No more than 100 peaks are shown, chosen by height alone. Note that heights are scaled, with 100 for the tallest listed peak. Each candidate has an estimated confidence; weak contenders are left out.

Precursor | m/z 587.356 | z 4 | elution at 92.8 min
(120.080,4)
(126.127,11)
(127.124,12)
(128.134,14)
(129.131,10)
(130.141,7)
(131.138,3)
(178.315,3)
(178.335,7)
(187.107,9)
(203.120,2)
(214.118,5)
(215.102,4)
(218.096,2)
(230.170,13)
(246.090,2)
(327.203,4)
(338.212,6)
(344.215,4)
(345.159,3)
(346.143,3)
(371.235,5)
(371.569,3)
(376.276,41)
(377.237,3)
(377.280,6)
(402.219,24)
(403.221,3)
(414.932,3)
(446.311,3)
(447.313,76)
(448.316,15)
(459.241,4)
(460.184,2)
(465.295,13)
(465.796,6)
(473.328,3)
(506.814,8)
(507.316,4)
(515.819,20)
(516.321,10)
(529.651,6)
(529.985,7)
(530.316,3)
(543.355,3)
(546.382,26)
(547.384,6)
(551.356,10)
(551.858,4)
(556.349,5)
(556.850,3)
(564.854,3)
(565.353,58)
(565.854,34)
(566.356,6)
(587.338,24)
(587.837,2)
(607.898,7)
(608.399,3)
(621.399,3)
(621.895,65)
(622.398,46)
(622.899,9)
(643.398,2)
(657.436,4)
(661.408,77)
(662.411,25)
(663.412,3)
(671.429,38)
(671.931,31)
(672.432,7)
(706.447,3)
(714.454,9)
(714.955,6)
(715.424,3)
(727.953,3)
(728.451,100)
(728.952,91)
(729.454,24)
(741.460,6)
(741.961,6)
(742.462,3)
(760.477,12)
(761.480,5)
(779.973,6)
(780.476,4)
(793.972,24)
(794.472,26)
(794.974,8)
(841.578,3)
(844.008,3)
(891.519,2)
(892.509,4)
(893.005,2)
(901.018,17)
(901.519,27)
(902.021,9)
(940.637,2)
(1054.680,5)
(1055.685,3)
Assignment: [+229.1629]-GN[+0.9840]GIK[+229.1629]TVIVNMVDVAK[+229.1629]
Estimated probability: 98%
Modified residues: a TMT 6/10/11-plex tag on the N-terminus, deamidation on N2, a TMT 6/10/11-plex tag on K5 and a TMT 6/10/11-plex tag on K16 | Formula: C96[13C]12H187N22[15N]3O29S | Calculated monoisotopic mass: 2345.3961 Da | Source protein: Eukaryotic translation initiation factor 5 (EIF5, P55010) | Measured neutral mass: 2345.395 Da
Fragment annotation: b10++ 728.451, b10++ isotope 728.952, y4 661.408, y2 447.313, b8++ 621.895, b7++ 565.353, b8++ isotope 622.398, y1 376.276, b9++ 671.429, b7++ isotope 565.854, b9++ isotope 671.931, b13++ isotope 901.519, y3 546.382, b11++ isotope 794.472, y4 isotope 662.411, b10++ 2nd isotope 729.454, b11++ 793.972, b2 402.219, b6++ 515.819, b13++ 901.018, y2 isotope 448.316, reporter 128.134, b5++ 465.295, intact tag 230.170, y5 760.477, reporter 127.124, reporter 126.127, reporter 129.131, b6++ isotope 516.321, b8++ 2nd isotope 622.899, int VD-CO 187.107, b13++ 2nd isotope 902.021, b6-H2O++ 506.814, b11++ 2nd isotope 794.974, b9++ 2nd isotope 672.432, reporter 130.141, b7++ 2nd isotope 566.356, y3 isotope 547.384, y1 isotope 377.280, b5++ isotope 465.796, b7-H2O++ 556.349, int VN 214.118, y5 isotope 761.480, b6-H2O++ isotope 507.316, int IVN 327.203, b13-NH3++ 892.509, int VD 215.102, b3 459.241, b2 isotope 403.221, reporter 131.138, y4 2nd isotope 663.412, b7-H2O++ isotope 556.850, int VNM 345.159, int MVD 346.143, int NM 246.090, y4-H2O 643.398, int NMVD 460.184, int NM-CO 218.096, y6 891.519, b13-NH3++ isotope 893.005

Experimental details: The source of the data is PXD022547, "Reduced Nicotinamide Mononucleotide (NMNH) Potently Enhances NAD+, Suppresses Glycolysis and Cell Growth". Derived from Homo sapiens. Recorded for this sample: material: cultured cells. The digestion used trypsin. MS instrument: Orbitrap Fusion Lumos | fragmentation: HCD.